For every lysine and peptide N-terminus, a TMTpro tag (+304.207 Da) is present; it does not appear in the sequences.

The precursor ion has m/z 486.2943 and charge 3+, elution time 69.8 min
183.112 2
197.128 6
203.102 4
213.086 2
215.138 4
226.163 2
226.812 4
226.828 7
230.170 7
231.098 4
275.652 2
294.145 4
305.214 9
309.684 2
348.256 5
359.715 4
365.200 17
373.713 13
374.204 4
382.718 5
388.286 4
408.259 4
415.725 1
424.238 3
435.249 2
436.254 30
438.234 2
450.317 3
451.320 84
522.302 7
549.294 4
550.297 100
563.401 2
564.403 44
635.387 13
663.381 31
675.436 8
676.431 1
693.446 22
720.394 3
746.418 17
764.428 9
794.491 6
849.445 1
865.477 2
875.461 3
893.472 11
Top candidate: MNLTELK
Reliability: good
Mods: only the fixed ones | Molecular formula: C52[13C]14H115N11[15N]4O18S | Intensity explained: 81% | Observed mass: 1455.861 Da | Residues the ladder does not order: none
Marked peaks: 197.128 [internal LT-H2O]; 203.102 [internal TE-CO]; 213.086 [internal TE-H2O]; 215.138 [internal LT]; 226.163 [y1(2+)]; 231.098 [internal TE]; 305.214 [cleaved tag]; 408.259 [a1]; 436.254 [b1]; 451.320 [y1]; 522.302 [a2]; 550.297 [b2]; 564.403 [y2]; 635.387 [a3]; 663.381 [b3]; 675.436 [y3-H2O]; 693.446 [y3]; 746.418 [b4-H2O]; 764.428 [b4]; 794.491 [y4]; 865.477 [a5]; 875.461 [b5-H2O]; 893.472 [b5]

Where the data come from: Protease for the digest: trypsin. The instrument in this experiment was Orbitrap Fusion Lumos.